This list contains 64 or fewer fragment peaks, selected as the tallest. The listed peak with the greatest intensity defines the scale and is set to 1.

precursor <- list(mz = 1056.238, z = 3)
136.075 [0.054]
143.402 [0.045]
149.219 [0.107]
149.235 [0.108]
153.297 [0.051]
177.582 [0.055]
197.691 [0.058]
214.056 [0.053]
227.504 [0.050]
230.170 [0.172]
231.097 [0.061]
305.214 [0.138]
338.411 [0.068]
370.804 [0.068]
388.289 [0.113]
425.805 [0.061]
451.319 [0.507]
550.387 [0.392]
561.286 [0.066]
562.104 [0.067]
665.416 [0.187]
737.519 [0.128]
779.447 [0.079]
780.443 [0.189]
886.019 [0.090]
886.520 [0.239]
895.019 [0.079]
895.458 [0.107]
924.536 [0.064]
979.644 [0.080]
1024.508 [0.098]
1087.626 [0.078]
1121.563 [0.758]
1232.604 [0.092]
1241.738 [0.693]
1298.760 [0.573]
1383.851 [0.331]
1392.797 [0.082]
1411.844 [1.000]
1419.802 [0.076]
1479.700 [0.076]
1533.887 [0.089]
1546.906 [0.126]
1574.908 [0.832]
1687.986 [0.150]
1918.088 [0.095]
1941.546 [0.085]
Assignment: (tmtpro)-K(tmtpro)LEFDGLYITEQPEDDDVK(tmtpro)
Match probability: 0.99
Mods: a TMTpro tag on the N-terminus, a TMTpro tag on K1 and a TMTpro tag on K19
Chemical formula: C124[13C]21H227N25[15N]6O46
Cleavages seen: 16 of 18
Protein: Ryanodine receptor 1 (Ryr1, E9PZQ0)
Position in protein: 4678-4696
Taxon: Mus musculus
Observed mass: 3165.692 Da
Order not shown by the fragments: F4-D5, E14-D15
Ion assignments:
ion	m/z
y1	451.32
y2	550.39
y3	665.42
y4	780.44
y6	1024.51
y7	1121.56
y7^2+	561.29
b1	737.52
b2^2+	425.81
b3	979.64
b5	1241.74
b6	1298.76
b7	1411.84
b8	1574.91
b9	1687.99
b10^2+	895.02
b11	1918.09
y8-17	1232.60
b8-17^2+	779.45
b10-18^2+	886.02
a7	1383.85
a8	1546.91
TE internal	231.10
imm. Y	136.08
whole tag	305.21

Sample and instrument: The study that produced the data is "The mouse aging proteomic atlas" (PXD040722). The sample was sourced from Mus musculus. Experimental condition: strain: C57BL/6J; genotype: wild type; mixed in run: ages 6, 15, 24 and 30 months. Protein cleavage by trypsin. Instrument | Orbitrap Fusion Lumos.